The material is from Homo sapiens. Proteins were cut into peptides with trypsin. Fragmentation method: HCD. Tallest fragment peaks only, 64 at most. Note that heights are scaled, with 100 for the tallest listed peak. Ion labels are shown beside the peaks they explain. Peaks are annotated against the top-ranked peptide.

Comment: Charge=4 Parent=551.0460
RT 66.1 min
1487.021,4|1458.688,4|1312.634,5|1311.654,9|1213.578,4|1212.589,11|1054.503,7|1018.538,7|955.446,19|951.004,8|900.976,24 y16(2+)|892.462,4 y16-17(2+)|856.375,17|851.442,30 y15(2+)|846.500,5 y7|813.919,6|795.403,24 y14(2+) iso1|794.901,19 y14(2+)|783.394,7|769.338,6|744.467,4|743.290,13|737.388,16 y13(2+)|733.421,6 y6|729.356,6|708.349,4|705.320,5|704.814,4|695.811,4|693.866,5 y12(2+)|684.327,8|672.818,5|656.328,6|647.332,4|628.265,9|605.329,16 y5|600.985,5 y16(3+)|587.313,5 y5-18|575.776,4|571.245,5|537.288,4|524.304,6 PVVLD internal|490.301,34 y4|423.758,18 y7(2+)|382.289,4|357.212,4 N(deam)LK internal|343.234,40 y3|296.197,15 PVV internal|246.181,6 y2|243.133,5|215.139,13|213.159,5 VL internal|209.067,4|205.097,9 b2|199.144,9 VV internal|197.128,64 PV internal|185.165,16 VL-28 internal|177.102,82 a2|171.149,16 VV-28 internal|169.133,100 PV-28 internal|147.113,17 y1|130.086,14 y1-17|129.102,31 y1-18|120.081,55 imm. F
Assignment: GFPVVLDSPRDGN(deam)LKDFPVK
Match confidence: 99%
Mods: deamidation on N13 | Molecular formula: C101H157N25O30 | Calculated mass: 2200.1528 Da | Precursor mass error: +0.9 ppm | Bond coverage: 13 of 19 | Protein: Protein-arginine deiminase type-2 (PADI2, Q9Y2J8) | Protein positions: 364-383 | Protein's organism: Homo sapiens | Precursor neutral mass: 2200.155 Da | Residues whose order the peaks leave open: G1-F2, P3-V4, P9-N13